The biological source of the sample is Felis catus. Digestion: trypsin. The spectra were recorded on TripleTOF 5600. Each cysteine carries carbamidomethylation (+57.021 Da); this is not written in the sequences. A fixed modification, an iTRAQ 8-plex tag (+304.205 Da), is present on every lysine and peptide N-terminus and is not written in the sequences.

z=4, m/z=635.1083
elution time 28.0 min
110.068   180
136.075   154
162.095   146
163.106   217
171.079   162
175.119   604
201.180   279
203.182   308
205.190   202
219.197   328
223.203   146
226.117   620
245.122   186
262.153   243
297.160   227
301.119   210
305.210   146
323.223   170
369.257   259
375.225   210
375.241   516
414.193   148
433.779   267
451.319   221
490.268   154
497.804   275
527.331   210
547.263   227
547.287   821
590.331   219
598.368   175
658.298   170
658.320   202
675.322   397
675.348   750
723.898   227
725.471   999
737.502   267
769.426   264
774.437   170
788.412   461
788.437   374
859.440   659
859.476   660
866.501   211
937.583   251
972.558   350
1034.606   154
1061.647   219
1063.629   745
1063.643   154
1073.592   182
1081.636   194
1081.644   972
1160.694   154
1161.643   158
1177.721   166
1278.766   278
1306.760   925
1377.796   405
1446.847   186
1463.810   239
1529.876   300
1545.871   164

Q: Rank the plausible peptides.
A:
1. KEAGSPQASTLALQGDISR 99%

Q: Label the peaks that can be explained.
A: y1 = 175.119, PQ internal = 226.117, y2-NH3 = 245.122, y2 = 262.153, b1(2+) = 369.257, y3 = 375.241, b2(2+) = 433.779, y4 = 490.268, b4(2+) = 497.804, y5 = 547.287, y6-NH3 = 658.320, y6 = 675.348, b9-H2O(2+) = 723.898, b1 = 737.502, b10-H2O(2+) = 774.437, y7 = 788.437, y8 = 859.476, b12-H2O(2+) = 866.501, b3 = 937.583, y9 = 972.558, b5-H2O = 1063.629, y10 = 1073.592, b5 = 1081.644, b6-H2O = 1160.694, a7 = 1278.766, b7 = 1306.760, b8 = 1377.796